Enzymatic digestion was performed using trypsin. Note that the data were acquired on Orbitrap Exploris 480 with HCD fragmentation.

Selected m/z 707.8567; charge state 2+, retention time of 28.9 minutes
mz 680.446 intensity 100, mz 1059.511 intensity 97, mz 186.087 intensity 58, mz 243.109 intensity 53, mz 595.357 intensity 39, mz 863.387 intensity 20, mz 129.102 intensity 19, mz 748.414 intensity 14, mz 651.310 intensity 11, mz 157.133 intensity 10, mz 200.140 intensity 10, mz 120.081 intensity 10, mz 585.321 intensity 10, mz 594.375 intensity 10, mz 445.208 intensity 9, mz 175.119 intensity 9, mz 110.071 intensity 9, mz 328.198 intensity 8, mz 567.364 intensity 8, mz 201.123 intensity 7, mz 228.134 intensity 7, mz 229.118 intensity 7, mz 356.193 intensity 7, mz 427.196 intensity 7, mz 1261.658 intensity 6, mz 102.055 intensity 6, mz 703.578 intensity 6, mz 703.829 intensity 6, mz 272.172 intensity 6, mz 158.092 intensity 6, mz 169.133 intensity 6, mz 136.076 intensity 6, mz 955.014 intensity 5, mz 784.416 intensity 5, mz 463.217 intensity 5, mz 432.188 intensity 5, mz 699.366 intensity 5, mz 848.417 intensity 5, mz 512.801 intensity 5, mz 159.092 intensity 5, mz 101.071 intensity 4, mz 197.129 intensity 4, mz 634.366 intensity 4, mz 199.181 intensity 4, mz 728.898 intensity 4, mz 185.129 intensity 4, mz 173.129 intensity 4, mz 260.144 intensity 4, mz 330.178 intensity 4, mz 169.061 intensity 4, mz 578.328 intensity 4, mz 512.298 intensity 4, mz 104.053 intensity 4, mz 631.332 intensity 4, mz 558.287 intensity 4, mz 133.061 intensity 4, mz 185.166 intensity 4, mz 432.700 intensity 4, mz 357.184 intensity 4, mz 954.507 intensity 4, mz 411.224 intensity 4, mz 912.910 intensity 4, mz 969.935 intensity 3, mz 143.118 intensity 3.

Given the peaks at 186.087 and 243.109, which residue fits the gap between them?
The gap comes to 57.022. The residue that fits is glycine (G), residue mass 57.021.

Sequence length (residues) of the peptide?
The peptide is 13 residues long.

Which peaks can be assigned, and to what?
m/z 175.119: y1
m/z 651.310: y5
m/z 863.387: y7
m/z 1059.511: y9
m/z 186.087: b2
m/z 243.109: b3
m/z 356.193: b4
m/z 169.061: b2-NH3
m/z 158.092: a2
m/z 328.198: a4
m/z 102.055: immonium E
m/z 120.081: immonium F

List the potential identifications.
NAGIPVPDEAFER
Est. probability: 90%

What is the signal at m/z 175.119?
The annotation at m/z 175.119 is y1, which stands for the last residue (R), charge 1+.

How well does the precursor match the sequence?
The calculated m/z comes out at 707.8517, for an error of +7.1 ppm.

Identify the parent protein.
Squalene-hopene cyclase-like protein (Amuc_1987, B2UNT2), residues 187 to 199.